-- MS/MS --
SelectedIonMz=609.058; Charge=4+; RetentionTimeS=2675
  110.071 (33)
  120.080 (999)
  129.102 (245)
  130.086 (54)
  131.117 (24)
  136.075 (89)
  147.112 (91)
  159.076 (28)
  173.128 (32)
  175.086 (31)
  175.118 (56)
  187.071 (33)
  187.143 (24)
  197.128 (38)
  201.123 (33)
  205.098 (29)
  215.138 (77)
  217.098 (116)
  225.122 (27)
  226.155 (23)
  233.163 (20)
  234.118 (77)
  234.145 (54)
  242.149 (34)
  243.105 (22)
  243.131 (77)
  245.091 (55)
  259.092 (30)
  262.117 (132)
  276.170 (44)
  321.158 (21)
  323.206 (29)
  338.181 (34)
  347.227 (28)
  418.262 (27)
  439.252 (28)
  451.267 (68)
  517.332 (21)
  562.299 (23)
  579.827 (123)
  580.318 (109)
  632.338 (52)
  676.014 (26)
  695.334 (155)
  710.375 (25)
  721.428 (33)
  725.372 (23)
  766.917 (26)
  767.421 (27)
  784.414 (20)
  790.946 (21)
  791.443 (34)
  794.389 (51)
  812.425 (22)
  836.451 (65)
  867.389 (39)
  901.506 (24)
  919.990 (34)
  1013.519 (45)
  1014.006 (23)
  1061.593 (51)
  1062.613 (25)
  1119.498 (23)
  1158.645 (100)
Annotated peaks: 120.08 [imm. F] | 129.10 [y1-H2O] | 262.12 [b2] | 579.83 [y11(2+)] | 1158.65 [y11] | 147.11 [y1] | 836.45 [y8] | 245.09 [b2-NH3] | 130.09 [y1-NH3] | 234.15 [y2] | 1061.59 [y10] | 276.17 [int(FK)] | 919.99 [y16(2+)] | 791.44 [y14(2+)+i] | 201.12 [y4-NH3(2+)] | 187.07 [int(GE)] | 721.43 [y7] | 259.09 [int(EE)] | 205.10 [int(FG)] | 323.21 [int(PPK)] | 347.23 [y3] | 159.08 [int(GE-CO)] | 418.26 [y4] | 226.16 [int(PK)] | 790.95 [y14(2+)] | 517.33 [y5]
Candidates: {"FNFGEEEFKFPPKDGFVALSK": 0.99}
Elemental formula: C117H165N25O32
Matched intensity: 59%
Bonds covered: 12 of 20
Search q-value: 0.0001
Observed mass: 2432.203 Da
Order not fixed by the main ion series: F1-N2, F3-E5, F8-F10, P12-K13, G15-F16

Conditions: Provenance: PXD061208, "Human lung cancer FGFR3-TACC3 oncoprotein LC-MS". In terms of species, the sample is from Homo sapiens. Recorded for this sample: strain: A549; material: cell lysate immunoprecipitate; genotype: FGFR3 overexpression; extract: anti-FLAG immunoprecipitation. Enzymatic digestion was performed using trypsin. These are HCD spectra acquired on Orbitrap Exploris 480.